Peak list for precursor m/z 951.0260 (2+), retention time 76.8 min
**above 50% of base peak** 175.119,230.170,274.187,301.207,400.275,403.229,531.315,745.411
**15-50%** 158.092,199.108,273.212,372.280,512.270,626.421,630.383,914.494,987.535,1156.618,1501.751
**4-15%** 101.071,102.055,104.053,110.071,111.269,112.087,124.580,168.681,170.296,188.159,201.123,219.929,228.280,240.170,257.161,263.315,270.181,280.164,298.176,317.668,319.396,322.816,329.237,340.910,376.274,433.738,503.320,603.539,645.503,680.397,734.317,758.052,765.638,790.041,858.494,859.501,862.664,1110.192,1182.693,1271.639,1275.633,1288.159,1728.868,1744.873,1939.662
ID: (tmt)-AVMVDLEPTVVDEVR
Reliability: 90%
Molecular formula: C80[13C]4H142N19[15N]O27S
Monoisotopic mass: 1900.0179 Da
Precursor error: +10.3 ppm
Intensity explained: 73%
Cleavages seen: 10 of 14
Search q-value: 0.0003
Protein's organism: Oryctolagus cuniculus
Neutral mass: 1900.037 Da
Interpreted peaks: 102.06 [immonium E] | 104.05 [immonium M] | 112.09 [immonium R-NH3] | 158.09 [y1-NH3] | 175.12 [y1] | 199.11 [internal PT] | 201.12 [internal TV] | 230.17 [cleaved tag] | 257.16 [y2-NH3] | 273.21 [a1] | 274.19 [y2] | 280.16 [internal PTV-H2O] | 298.18 [internal PTV] | 301.21 [b1] | 372.28 [a2] | 400.28 [b2] | 403.23 [y3] | 503.32 [a3] | 512.27 [internal PTVVD] | 531.32 [b3] | 630.38 [b4] | 745.41 [b5] | 858.49 [b6] | 914.49 [y8] | 987.54 [b7] | 1156.62 [y10] | 1271.64 [y11] | 1501.75 [y13]

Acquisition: The sample under study is from Oryctolagus cuniculus. Sample conditions: strain: New Zealand White; material: left ventricular myocardium; tmt channels: daunorubicin-treated and saline control, 3 animals each. The digest was prepared with trypsin. Fragmentation by HCD; spectra measured on Q Exactive.